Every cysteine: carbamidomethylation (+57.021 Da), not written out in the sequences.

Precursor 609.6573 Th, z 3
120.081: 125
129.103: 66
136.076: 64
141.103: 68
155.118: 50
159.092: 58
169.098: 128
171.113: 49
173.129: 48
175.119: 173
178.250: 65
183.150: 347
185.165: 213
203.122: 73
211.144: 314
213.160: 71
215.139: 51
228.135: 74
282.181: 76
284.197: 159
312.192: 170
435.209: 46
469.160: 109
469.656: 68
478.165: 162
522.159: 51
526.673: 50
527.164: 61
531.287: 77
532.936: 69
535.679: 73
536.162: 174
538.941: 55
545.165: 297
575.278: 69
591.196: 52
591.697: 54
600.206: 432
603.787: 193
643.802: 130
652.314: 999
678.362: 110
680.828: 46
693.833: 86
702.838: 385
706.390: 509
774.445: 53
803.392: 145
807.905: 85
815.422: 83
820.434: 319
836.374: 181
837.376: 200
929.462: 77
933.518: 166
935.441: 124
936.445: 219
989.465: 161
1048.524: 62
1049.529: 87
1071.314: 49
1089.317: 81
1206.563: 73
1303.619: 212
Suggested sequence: VLPLTPGGYNHFQLDR 99%
Modified residues: none
Formula: C84H127N23O23
Theoretical neutral mass: 1825.9475 Da
Error: +1.4 ppm
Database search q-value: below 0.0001
Neutral mass: 1825.950 Da
Ion assignments:
120.081: 125 <F immonium>
129.103: 66 <?>
136.076: 64 <Y immonium>
141.103: 68 <?>
155.118: 50 <?>
159.092: 58 <?>
169.098: 128 <?>
171.113: 49 <?>
173.129: 48 <?>
175.119: 173 <y1>
178.250: 65 <?>
183.150: 347 <?>
185.165: 213 <a2>
203.122: 73 <?>
211.144: 314 <?>
213.160: 71 <b2>
215.139: 51 <?>
228.135: 74 <?>
282.181: 76 <?>
284.197: 159 <?>
312.192: 170 <PLT internal>
435.209: 46 <?>
469.160: 109 <?>
469.656: 68 <?>
478.165: 162 <?>
522.159: 51 <?>
526.673: 50 <?>
527.164: 61 <?>
531.287: 77 <y4>
532.936: 69 <?>
535.679: 73 <?>
536.162: 174 <?>
538.941: 55 <y14³⁺>
545.165: 297 <?>
575.278: 69 <y9²⁺>
591.196: 52 <?>
591.697: 54 <?>
600.206: 432 <?>
603.787: 193 <y10²⁺>
643.802: 130 <y11-NH3²⁺>
652.314: 999 <y11²⁺>
678.362: 110 <y5>
680.828: 46 <?>
693.833: 86 <y12-H2O²⁺>
702.838: 385 <y12²⁺>
706.390: 509 <?>
774.445: 53 <?>
803.392: 145 <?>
807.905: 85 <y14²⁺>
815.422: 83 <y6>
820.434: 319 <?>
836.374: 181 <?>
837.376: 200 <?>
929.462: 77 <y7>
933.518: 166 <?>
935.441: 124 <?>
936.445: 219 <?>
989.465: 161 <?>
1048.524: 62 <?>
1049.529: 87 <?>
1071.314: 49 <?>
1089.317: 81 <?>
1206.563: 73 <y10>
1303.619: 212 <y11>

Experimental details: Species sampled: Moorella thermoacetica ATCC 39073. Experimental condition: strain: ATCC 39073. Proteolytic enzyme: trypsin. Mass spectrometer Orbitrap Fusion Lumos, fragmentation HCD.